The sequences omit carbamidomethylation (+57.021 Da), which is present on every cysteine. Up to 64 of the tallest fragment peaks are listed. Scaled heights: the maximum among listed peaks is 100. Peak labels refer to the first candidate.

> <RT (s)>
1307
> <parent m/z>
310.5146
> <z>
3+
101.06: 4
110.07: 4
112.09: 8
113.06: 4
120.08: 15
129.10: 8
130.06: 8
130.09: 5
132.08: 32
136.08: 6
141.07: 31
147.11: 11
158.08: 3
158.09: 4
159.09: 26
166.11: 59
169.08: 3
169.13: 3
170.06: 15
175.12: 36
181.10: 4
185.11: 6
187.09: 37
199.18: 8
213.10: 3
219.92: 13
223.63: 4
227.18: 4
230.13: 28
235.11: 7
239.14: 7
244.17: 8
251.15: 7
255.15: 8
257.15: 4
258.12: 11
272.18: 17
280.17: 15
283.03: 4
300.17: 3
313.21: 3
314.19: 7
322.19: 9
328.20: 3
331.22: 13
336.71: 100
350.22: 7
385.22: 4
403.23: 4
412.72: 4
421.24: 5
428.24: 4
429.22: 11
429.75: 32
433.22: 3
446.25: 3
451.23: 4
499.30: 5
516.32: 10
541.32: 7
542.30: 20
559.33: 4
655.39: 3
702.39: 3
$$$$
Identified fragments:
112.09: immonium R-NH3
158.09: y1-NH3+
159.09: immonium W
166.11: y2++
175.12: y1+
199.18: int(IL-CO)
223.63: y3++
227.18: int(IL)
230.13: a2+
258.12: b2+
272.18: int(WI-CO)
280.17: y4++
300.17: int(WI)
313.21: y2-H2O+
314.19: y2-NH3+
328.20: y5-NH3++
331.22: y2+
336.71: y5++
385.22: int(LDR)
421.24: y6-NH3++
428.24: y3-H2O+
429.22: y3-NH3+
429.75: y6++
446.25: y3+
541.32: y4-H2O+
542.30: y4-NH3+
559.33: y4+
655.39: y5-NH3+
Leading candidate: AWILDRR - high
Intensity explained: 59%; Residues whose order the peaks leave open: none

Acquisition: Experimental condition: organism: Homo sapiens; material: ancient dental calculus; protein fraction: insoluble (GuHCl). Protein cleavage by trypsin.